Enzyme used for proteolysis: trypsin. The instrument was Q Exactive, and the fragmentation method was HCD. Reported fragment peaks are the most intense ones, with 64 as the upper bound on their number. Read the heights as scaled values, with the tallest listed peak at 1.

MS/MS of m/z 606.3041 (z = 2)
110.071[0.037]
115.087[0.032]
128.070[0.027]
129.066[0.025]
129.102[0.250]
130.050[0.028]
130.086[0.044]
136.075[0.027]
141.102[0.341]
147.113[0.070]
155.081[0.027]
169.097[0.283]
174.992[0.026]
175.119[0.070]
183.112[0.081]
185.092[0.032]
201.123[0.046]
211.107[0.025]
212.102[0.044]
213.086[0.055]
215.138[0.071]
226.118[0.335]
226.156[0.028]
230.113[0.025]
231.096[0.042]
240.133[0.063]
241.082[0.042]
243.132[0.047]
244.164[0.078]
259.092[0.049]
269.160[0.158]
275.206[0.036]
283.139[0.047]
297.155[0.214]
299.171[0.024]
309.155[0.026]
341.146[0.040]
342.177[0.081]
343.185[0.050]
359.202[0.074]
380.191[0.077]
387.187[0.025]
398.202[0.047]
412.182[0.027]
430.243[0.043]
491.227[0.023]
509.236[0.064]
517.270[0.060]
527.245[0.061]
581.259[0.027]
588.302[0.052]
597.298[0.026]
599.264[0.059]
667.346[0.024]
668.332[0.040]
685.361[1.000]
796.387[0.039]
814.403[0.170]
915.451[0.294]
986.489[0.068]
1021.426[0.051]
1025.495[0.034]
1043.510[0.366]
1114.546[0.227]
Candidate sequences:
- PAGATEPASAPSR: 0.90
Formula: C50H82N16O19
Theoretical neutral mass: 1210.5942 Da
Precursor mass error: -0.5 ppm
Neutral mass: 1210.594 Da
Ion assignments: 129.066 [AG internal]; 141.102 [a2]; 169.097 [b2]; 175.119 [y1]; 185.092 [PS internal]; 212.102 [GAT-H2O internal]; 213.086 [TE-H2O internal]; 226.118 [b3]; 230.113 [GAT internal]; 231.096 [TE internal]; 269.160 [a4]; 297.155 [b4]; 342.177 [y3-NH3]; 343.185 [y7++]; 359.202 [y3]; 380.191 [b5-H2O]; 398.202 [b5]; 430.243 [y4]; 509.236 [b6-H2O]; 517.270 [y5]; 527.245 [b6]; 588.302 [y6]; 597.298 [precursor-H2O++]; 667.346 [y7-H2O]; 668.332 [y7-NH3]; 685.361 [y7]; 796.387 [y8-H2O]; 814.403 [y8]; 915.451 [y9]; 986.489 [y10]; 1025.495 [y11-H2O]; 1043.510 [y11]; 1114.546 [y12]